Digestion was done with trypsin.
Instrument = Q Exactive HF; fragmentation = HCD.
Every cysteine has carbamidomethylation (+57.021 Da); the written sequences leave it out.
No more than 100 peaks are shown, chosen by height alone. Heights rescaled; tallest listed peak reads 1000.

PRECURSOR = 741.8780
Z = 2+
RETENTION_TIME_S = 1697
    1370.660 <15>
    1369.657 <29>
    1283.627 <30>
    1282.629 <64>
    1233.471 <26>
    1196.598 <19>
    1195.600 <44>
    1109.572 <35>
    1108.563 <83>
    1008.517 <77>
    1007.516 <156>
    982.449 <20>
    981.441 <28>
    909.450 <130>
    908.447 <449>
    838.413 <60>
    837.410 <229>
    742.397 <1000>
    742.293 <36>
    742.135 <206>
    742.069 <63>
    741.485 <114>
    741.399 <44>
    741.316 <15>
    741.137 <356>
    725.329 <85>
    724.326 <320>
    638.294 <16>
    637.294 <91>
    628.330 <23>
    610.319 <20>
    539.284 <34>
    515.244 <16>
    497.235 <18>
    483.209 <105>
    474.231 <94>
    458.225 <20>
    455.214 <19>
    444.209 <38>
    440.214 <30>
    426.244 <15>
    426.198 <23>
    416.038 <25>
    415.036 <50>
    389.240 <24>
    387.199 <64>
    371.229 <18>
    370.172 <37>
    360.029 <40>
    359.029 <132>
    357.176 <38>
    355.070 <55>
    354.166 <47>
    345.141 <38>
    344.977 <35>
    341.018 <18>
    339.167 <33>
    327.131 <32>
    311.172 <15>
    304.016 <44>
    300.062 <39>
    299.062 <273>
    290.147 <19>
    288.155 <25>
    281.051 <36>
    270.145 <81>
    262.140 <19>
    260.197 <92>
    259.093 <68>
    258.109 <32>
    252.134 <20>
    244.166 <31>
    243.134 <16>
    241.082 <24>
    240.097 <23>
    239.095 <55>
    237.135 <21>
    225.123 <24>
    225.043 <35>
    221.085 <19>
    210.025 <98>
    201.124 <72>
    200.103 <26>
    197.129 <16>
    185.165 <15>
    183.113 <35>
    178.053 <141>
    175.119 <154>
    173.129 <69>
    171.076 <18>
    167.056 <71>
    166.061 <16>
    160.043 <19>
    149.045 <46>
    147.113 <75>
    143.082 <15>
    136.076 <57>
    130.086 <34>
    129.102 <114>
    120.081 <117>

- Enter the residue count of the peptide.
  14 amino acid residues.

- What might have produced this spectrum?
  LSSSTVAISYSPDR
Confidence: confident

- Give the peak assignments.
  136.076  imm. Y
173.129  a2
175.119  y1
183.113  b2-H2O
201.124  b2
270.145  b3-H2O
288.155  b3
290.147  y2
357.176  b4-H2O
370.172  y3-NH3
371.229  internal-VAIS
387.199  y3
458.225  b5-H2O
474.231  y4
628.330  b7-H2O
637.294  y5
638.294  y5 iso1
724.326  y6
725.329  y6 iso1
837.410  y7
838.413  y7 iso1
908.447  y8
909.450  y8 iso1
1007.516  y9
1008.517  y9 iso1
1108.563  y10
1109.572  y10 iso1
1195.600  y11
1196.598  y11 iso1
1282.629  y12
1283.627  y12 iso1
1369.657  y13
1370.660  y13 iso1

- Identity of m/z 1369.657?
  The m/z 1369.657 peak is y13, meaning the last 13 residues (SSSTVAISYSPDR), charge 1+.

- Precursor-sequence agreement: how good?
  Calculated m/z: 741.8754; error: +3.5 ppm.